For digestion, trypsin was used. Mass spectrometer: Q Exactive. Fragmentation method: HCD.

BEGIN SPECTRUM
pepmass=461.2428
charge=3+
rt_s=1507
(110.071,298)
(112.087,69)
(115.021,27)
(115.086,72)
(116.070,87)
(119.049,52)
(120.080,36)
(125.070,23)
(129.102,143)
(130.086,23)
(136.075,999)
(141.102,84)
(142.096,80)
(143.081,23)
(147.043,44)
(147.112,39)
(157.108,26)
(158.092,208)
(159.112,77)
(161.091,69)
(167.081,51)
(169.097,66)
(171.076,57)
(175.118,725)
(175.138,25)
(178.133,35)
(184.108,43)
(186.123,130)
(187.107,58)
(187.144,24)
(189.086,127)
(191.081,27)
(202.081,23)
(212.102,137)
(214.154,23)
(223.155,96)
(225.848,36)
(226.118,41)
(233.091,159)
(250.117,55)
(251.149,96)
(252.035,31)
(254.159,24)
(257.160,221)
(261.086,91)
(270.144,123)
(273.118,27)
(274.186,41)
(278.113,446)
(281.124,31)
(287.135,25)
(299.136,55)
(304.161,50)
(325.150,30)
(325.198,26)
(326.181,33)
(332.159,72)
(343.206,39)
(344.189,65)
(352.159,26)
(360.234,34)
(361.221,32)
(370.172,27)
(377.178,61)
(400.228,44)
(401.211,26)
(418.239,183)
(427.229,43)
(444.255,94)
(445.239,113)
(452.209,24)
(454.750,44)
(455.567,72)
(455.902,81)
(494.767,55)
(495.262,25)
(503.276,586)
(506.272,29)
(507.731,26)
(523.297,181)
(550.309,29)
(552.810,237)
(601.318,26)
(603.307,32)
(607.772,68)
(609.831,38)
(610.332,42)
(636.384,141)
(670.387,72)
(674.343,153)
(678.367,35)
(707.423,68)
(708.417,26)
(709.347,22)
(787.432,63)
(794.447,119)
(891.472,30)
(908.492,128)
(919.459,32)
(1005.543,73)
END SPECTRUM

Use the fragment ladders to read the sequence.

Precursor m/z = 461.2428, charge = 3+, neutral mass = 1380.707 Da.

Reading the y ions from the C-terminus, with water plus a proton (19.018) as the start:
y1 175.118: +156.100 = R
y2 360.234: +185.116 = K(+57.02)
y3 523.297: +163.063 = Y
y4 636.384: +113.087 = L/I
y5 707.423: +71.039 = A
y6 794.447: +87.024 = S
y7 908.492: +114.045 = N
y8 1005.543: +97.051 = P
Delta (MH+ - last y): 376.17 = an open gap

b series, reading in from the N-terminus, initial value a proton (1.007):
b2 278.113: +277.106 = a gap (could be N + Y, in either order)
b3 377.178: +99.065 = V

The steps fix [277.106]VPNSALYK(+57.02)R, where a mass stands for residues that they leave open. Read L as L or I.

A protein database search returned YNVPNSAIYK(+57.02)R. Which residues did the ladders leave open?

The gap of 277.106 is YN, calculated 277.106.
Total: 1380.715 Da calculated, 1380.707 Da from the precursor.

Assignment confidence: high, 90%
Labelled peaks: 112.087: immonium R-NH3, 136.075: immonium Y, 157.108: y1-H2O, 158.092: y1-NH3, 175.118: y1, 184.108: internal-PN-CO, 202.081: internal-NS, 212.102: internal-PN, 250.117: a2, 261.086: b2-NH3, 273.118: internal-NSA, 278.113: b2, 281.124: internal-PNS-H2O, 299.136: internal-PNS, 343.206: y2-NH3, 360.234: y2, 370.172: internal-PNSA, 377.178: b3, 454.750: y7 2+, 455.567: parent-NH3 3+, 455.902: parent-NH3 3+ isotope, 494.767: y8-NH3 2+, 503.276: y8 2+, 506.272: y3-NH3, 523.297: y3, 552.810: y9 2+, 601.318: y10-NH3 2+, 609.831: y10 2+, 610.332: y10 2+ isotope, 636.384: y4, 707.423: y5, 794.447: y6, 891.472: y7-NH3, 908.492: y7, 1005.543: y8